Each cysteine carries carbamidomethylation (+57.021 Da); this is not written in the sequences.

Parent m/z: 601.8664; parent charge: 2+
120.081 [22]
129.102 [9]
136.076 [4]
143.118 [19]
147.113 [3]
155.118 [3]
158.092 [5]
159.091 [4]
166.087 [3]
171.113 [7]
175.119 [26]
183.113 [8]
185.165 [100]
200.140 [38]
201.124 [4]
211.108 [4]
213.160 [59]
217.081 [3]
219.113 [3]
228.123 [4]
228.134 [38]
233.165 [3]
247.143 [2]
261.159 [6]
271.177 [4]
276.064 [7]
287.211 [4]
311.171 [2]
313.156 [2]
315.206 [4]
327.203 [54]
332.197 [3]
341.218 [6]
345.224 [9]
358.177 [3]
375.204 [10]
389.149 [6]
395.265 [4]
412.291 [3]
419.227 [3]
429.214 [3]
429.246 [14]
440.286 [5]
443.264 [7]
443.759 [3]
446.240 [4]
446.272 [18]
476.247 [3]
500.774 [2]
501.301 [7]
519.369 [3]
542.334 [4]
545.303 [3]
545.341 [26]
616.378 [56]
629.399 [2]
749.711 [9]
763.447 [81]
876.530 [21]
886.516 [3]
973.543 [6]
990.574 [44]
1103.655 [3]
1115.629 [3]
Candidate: VLNLFAVTGIR
Probability: 0.99
Modified residues: none | Theoretical neutral mass: 1201.7183 Da | Intensity explained: 85% | Neutral mass: 1201.718 Da | Residues whose order the peaks leave open: G9-I10
Peak labels: 120.081 = Imm-F, 143.118 = int(AV-CO), 158.092 = y1-NH3, 171.113 = int(AV), 175.119 = y1, 183.113 = int(VT-H2O), 185.165 = a2, 200.140 = int(LN-CO), 201.124 = int(VT), 213.160 = b2, 219.113 = int(FA), 228.134 = int(LN), 233.165 = int(LF-CO), 261.159 = int(LF), 271.177 = y2-NH3, 327.203 = b3, 332.197 = int(LFA), 341.218 = int(LNL), 345.224 = y3, 375.204 = int(NLF), 412.291 = a4, 419.227 = int(FAVT), 429.246 = y4-NH3, 440.286 = b4, 446.240 = int(NLFA), 446.272 = y4, 545.341 = y5, 616.378 = y6, 763.447 = y7, 876.530 = y8, 973.543 = y9-NH3, 990.574 = y9, 1103.655 = y10

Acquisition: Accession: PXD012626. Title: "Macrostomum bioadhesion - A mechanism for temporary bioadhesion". Organism: Macrostomum lignano. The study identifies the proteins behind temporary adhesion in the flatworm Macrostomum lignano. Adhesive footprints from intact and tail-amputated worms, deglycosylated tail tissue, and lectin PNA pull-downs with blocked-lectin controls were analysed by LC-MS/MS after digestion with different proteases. Sample details: strain: DV1. Proteins were proteolysed with trypsin. Which instrument and fragmentation? Q Exactive and HCD.